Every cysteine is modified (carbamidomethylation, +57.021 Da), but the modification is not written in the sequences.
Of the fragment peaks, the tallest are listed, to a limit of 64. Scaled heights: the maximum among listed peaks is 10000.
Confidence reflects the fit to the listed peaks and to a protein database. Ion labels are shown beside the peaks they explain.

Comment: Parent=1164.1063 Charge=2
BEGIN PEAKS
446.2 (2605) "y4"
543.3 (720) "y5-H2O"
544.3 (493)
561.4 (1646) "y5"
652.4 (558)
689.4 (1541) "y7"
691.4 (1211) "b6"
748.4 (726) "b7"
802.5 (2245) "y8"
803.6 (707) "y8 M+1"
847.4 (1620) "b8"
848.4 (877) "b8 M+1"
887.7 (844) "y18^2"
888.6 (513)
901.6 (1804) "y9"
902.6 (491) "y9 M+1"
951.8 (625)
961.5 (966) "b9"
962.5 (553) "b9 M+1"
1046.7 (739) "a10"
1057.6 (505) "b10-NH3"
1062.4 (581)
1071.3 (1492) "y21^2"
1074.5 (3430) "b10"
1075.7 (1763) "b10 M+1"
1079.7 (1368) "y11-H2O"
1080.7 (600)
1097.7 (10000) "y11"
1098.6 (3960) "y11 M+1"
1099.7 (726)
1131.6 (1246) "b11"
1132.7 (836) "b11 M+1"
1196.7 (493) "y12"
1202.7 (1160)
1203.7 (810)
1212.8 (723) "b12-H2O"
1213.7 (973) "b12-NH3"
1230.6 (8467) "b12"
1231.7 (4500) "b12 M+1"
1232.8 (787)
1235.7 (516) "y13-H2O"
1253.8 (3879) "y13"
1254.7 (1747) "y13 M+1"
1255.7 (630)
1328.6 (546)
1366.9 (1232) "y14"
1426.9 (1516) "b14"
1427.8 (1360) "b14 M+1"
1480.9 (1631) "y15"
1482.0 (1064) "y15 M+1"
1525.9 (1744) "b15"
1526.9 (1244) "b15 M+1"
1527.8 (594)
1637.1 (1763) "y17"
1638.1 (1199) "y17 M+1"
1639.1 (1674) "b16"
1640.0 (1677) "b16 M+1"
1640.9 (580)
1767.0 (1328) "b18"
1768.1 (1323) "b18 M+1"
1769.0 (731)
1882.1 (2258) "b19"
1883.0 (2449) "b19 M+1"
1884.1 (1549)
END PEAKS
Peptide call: GEYGFHGVNIGVPVVLGAN(+0.98)GIEK (near certain, 98%)
Mods: deamidation on N19
Intensity explained: 89%
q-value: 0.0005
Protein: L-lactate dehydrogenase (ldh, P0C0J2)
Protein positions: 261-283
Precursor neutral mass: 2326.198 Da
Order not fixed by the main ion series: G1-E2, Y3-F5, P13-V14, G17-A18, G20-K23

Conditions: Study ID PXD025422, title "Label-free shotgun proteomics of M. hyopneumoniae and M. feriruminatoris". The study covers Mesomycoplasma hyopneumoniae 232 and Mycoplasma feriruminatoris. The sample: strain: 232; material: cells; medium: Hayflick medium without glucose with 0.5% sodium pyruvate; time: 48 h growth. Proteins were digested with trypsin. Precursors were fragmented using CID; instrument: LTQ Orbitrap Velos. Expect fragment mass errors of up to 0.5 m/z.